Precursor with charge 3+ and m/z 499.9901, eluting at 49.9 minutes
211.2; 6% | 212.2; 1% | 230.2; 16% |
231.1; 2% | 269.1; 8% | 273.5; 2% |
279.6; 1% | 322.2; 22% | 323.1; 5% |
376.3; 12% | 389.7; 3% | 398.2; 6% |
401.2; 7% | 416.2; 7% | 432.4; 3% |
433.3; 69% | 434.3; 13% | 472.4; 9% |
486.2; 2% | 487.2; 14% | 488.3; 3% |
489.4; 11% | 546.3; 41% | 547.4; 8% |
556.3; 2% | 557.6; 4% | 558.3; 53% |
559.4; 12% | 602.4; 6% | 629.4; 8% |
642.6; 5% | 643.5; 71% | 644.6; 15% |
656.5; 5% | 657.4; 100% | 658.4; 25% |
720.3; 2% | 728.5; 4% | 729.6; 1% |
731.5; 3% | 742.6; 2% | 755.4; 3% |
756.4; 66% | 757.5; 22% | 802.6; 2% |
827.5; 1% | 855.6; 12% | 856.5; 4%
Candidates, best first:
  [TMT6plex]-WAAVVVPLGK[TMT6plex] - very high
PTMs: a TMT 6/10/11-plex tag on the N-terminus and a TMT 6/10/11-plex tag on K10
Theoretical neutral mass: 1496.9485 Da
Precursor error: +0.0 ppm
Explained intensity: 82%
Backbone bonds with an ion: 8 of 9
Measured neutral mass: 1496.948 Da
Assigned peaks:
211.2; 6% [?] | 212.2; 1% [?] | 230.2; 16% [?] |
231.1; 2% [?] | 269.1; 8% [?] | 273.5; 2% [?] |
279.6; 1% [?] | 322.2; 22% [y4++] | 323.1; 5% [?] |
376.3; 12% [y1] | 389.7; 3% [?] | 398.2; 6% [?] |
401.2; 7% [?] | 416.2; 7% [?] | 432.4; 3% [?] |
433.3; 69% [y2] | 434.3; 13% [y2 M+1] | 472.4; 9% [?] |
486.2; 2% [?] | 487.2; 14% [b2] | 488.3; 3% [b2 M+1] |
489.4; 11% [?] | 546.3; 41% [y3] | 547.4; 8% [y3 M+1] |
556.3; 2% [?] | 557.6; 4% [?] | 558.3; 53% [b3] |
559.4; 12% [b3 M+1] | 602.4; 6% [?] | 629.4; 8% [a4] |
642.6; 5% [?] | 643.5; 71% [y4] | 644.6; 15% [y4 M+1] |
656.5; 5% [?] | 657.4; 100% [b4] | 658.4; 25% [b4 M+1] |
720.3; 2% [?] | 728.5; 4% [?] | 729.6; 1% [?] |
731.5; 3% [?] | 742.6; 2% [y5] | 755.4; 3% [?] |
756.4; 66% [b5] | 757.5; 22% [b5 M+1] | 802.6; 2% [?] |
827.5; 1% [?] | 855.6; 12% [b6] | 856.5; 4% [b6 M+1]

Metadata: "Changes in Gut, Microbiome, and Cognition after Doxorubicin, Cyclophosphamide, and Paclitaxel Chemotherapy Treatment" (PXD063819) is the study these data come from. Sample from Mus musculus. Proteolysis was carried out with trypsin. The instrument was Orbitrap Eclipse. Fragment masses are of low resolution, good to about 0.5 m/z.